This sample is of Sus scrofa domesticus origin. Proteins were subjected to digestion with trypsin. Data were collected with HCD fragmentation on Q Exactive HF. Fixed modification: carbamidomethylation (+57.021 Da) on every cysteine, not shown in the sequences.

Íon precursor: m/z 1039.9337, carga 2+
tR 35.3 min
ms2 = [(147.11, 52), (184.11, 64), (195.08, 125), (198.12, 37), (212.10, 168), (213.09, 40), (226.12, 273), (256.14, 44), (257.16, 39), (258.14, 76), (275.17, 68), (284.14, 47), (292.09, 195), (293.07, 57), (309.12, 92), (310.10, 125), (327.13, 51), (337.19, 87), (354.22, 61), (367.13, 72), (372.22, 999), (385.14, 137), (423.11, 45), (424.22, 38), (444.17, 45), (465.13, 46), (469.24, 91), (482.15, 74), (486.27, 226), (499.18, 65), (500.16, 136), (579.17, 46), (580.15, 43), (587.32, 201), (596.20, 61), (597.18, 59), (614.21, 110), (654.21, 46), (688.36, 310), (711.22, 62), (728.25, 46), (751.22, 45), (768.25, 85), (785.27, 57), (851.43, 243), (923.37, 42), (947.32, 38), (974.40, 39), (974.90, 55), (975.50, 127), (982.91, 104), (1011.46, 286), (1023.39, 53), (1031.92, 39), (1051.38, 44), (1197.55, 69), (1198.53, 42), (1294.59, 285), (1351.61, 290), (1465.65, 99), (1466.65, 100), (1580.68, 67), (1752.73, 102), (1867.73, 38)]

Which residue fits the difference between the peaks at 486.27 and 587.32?
A difference of 101.05 is observed; it matches threonine (T), residue mass 101.05.

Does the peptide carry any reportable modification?
None to report.

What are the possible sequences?
1. NPDGDDNGPWCYTTNPQK 0.99

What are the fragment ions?
147.11 is y1+, 184.11 is a2+, 195.08 is b2-NH3+, 198.12 is internal PQ-CO, 212.10 is b2+, 213.09 is internal PD, 226.12 is internal PQ, 256.14 is internal PW-CO, 257.16 is y2-H2O+, 258.14 is y2-NH3+, 275.17 is y2+, 284.14 is internal PW, 309.12 is b3-H2O+, 310.10 is b3-NH3+, 327.13 is b3+, 354.22 is y3-H2O+, 367.13 is b4-NH3+, 372.22 is y3+, 385.14 is internal PDGD, 444.17 is internal PWC, 469.24 is y4-NH3+, 482.15 is b5-NH3+, 486.27 is y4+, 499.18 is b5+, 500.16 is internal PDGDD, 587.32 is y5+, 596.20 is b6-H2O+, 597.18 is b6-NH3+, 614.21 is b6+, 688.36 is y6+, 711.22 is b7-NH3+, 728.25 is b7+, 768.25 is b8-NH3+, 785.27 is b8+, 851.43 is y7+, 974.40 is y17-NH3++, 974.90 is y17-NH3++ 13C, 982.91 is y17++, 1011.46 is y8+, 1051.38 is b10-NH3+, 1197.55 is y9+, 1294.59 is y10+, 1351.61 is y11+, 1465.65 is y12+, 1466.65 is y12+ 13C, 1580.68 is y13+, 1752.73 is y15+

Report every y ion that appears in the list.
y1, y2, y3, y4, y5, y6, y7, y8, y9, y10, y11, y12, y13, y15 and y17.

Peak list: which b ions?
b2, b3, b5, b6, b7 and b8.

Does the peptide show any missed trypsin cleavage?
Count: 0.

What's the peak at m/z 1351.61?
The ion observed at m/z 1351.61 is y11+. It represents the last 11 residues (GPWCYTTNPQK), charge 1+.